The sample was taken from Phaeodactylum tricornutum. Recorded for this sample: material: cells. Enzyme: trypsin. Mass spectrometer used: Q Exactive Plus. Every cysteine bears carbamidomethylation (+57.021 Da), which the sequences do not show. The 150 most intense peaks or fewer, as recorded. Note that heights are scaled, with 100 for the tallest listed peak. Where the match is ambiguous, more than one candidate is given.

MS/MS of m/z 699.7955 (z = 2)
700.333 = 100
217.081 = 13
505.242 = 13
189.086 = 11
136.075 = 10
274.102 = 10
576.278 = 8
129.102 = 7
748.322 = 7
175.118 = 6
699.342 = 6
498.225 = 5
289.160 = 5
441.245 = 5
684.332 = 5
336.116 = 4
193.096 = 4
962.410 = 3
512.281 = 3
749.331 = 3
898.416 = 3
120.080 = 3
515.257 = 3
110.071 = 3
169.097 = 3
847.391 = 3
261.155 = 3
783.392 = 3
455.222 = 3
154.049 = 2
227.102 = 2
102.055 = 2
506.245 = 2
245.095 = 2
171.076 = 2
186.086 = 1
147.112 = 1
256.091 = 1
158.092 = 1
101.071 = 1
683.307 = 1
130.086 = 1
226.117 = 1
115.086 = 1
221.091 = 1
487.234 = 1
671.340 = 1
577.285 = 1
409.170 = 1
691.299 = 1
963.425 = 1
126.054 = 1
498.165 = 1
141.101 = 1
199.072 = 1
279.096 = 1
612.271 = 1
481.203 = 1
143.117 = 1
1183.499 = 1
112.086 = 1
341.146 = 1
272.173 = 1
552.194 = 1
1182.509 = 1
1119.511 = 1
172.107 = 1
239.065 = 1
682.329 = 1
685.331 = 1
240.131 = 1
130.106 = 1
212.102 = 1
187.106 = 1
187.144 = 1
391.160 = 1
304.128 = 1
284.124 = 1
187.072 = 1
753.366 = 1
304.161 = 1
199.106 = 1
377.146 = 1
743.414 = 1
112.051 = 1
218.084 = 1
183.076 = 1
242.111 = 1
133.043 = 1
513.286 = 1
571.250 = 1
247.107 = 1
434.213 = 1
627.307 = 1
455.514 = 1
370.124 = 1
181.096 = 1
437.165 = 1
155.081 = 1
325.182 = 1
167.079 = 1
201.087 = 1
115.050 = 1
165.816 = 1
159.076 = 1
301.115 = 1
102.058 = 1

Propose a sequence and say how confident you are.
  SEGYDVGDAPM(+15.99)NK (secure)

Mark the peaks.
147.112 (y1 +K) | 261.155 (y2 +N) | 505.242 (y4 +PM(+15.99)) | 576.278 (y5 +A) | 691.299 (y6 +D) | 748.322 (y7 +G) | 847.391 (y8 +V) | 962.410 (y9 +D) | 1182.509 (y11 +GY) | 217.081 (b2 +SE) | 274.102 (b3 +G) | 437.165 (b4 +Y) | 552.194 (b5 +D) | 129.102 (y1-H2O) | 130.086 (y1-NH3) | 391.160 (y3-NH3) | 441.245 (y4-CH4SO) | 487.234 (y4-H2O) | 512.281 (y5-CH4SO) | 627.307 (y6-CH4SO) | 684.332 (y7-CH4SO) | 783.392 (y8-CH4SO) | 898.416 (y9-CH4SO) | 199.072 (b2-H2O) | 256.091 (b3-H2O) | 189.086 (a2) | 409.170 (a4) | 141.101 (int AP-CO) | 159.076 (int EG-CO) | 169.097 (int AP) | 187.072 (int EG) | 193.096 (int GY-CO) | 221.091 (int GY) | 245.095 (int PM(+15.99)) | 279.096 (int YD) | 284.124 (int DAP) | 336.116 (int GYD) | 341.146 (int GDAP) | 102.055 (E immonium) | 136.075 (Y immonium) | 130.106 (y1-H2O M+1) | 218.084 (b2 M+1) | 506.245 (y4 M+1) | 513.286 (y5-CH4SO M+1) | 577.285 (y5 M+1) | 685.331 (y7-CH4SO M+1) | 749.331 (y7 M+1)

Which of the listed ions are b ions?
b2, b3, b4 and b5.

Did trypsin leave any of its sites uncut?
None were missed.

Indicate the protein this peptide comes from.
magnesium chelatase (CHLH, B5Y3F4), residues 491 to 503.